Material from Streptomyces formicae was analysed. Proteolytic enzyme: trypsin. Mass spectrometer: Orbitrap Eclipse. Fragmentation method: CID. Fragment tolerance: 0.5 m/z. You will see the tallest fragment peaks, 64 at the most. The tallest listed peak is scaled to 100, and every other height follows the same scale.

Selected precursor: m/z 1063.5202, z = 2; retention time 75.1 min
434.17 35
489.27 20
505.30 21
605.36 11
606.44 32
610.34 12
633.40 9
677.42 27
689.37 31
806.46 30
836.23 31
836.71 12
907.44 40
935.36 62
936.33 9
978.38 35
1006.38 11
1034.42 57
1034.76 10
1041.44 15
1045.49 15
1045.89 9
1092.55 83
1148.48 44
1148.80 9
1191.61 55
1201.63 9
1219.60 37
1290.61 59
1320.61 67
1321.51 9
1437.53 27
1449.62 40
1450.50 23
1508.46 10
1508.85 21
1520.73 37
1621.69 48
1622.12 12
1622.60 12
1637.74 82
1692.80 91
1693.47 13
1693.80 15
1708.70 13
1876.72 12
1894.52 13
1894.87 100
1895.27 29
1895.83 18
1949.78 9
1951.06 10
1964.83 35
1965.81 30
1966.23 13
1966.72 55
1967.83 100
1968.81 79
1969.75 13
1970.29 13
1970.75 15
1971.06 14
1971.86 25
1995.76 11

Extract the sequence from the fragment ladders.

The precursor's neutral mass is 2125.026 Da, given m/z 1063.5202 and charge 2+.

The y ions, taken from the C-terminus, build up from water plus a proton (19.018):
y ion 489.27: +470.25 = a gap that this step does not resolve
y ion 689.37: +200.10 = a mass that would fit A + E, or L/I + S, or T + V
y ion 836.23: +146.86 = F
y ion 907.44: +71.21 = A
y ion 978.38: +70.94 = A
y ion 1092.55: +114.17 = N
y ion 1191.61: +99.06 = V
y ion 1320.61: +129.00 = E
y ion 1449.62: +129.01 = E
y ion 1520.73: +71.11 = A
y ion 1621.69: +100.96 = T
y ion 1692.80: +71.11 = A
End of the y ladder to MH+: 433.23 = E with the terminal +304.21

b series, read from the N-terminus, starting from a proton (1.007):
b1 434.17: +433.16 = E with the terminal +304.21
b2 505.30: +71.13 = A
b3 606.44: +101.14 = T
b4 677.42: +70.98 = A
b5 806.46: +129.04 = E
b6 935.36: +128.90 = E
b7 1034.42: +99.06 = V
b8 1148.48: +114.06 = N
b9 1219.60: +71.12 = A
b10 1290.61: +71.01 = A
b11 1437.53: +146.92 = F
b12 1508.85: +71.32 = A
b13 1637.74: +128.89 = E
b14 1708.70: +70.96 = A
b ion 1894.87: +186.17 = a mass that would fit W, or A + D, or E + G, or S + V
From the last b ion to the whole peptide (MH+ - H2O): 213.15 = a mass that would fit G + R, or N + V

Result: [+304.2071]-EATAEEVNAAFAEA[186.17 Da][213.15 Da], incomplete where a mass is shown.

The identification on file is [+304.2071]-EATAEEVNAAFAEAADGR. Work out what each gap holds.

AD accounts for the 186.17 gap (calc. 186.064).
GR accounts for the 213.15 gap (calc. 213.123).
Calculated mass 2125.025 Da; observed 2125.026 Da.

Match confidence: 0.99
Assigned peaks: b1 at 434.17 | y5 at 489.27 | b2 at 505.30 | b3 at 606.44 | b4 at 677.42 | y7 at 689.37 | b5 at 806.46 | y8 at 836.23 | y9 at 907.44 | b6 at 935.36 | b6 iso1 at 936.33 | y10 at 978.38 | a7 at 1006.38 | b7 at 1034.42 | y11 at 1092.55 | b8 at 1148.48 | y12 at 1191.61 | b9-H2O at 1201.63 | b9 at 1219.60 | b10 at 1290.61 | y13 at 1320.61 | y13 iso1 at 1321.51 | b11 at 1437.53 | y14 at 1449.62 | y14 iso1 at 1450.50 | b12 at 1508.85 | y15 at 1520.73 | y16 at 1621.69 | b13 at 1637.74 | y17 at 1692.80 | b14 at 1708.70 | b16-H2O at 1876.72 | b16 at 1894.87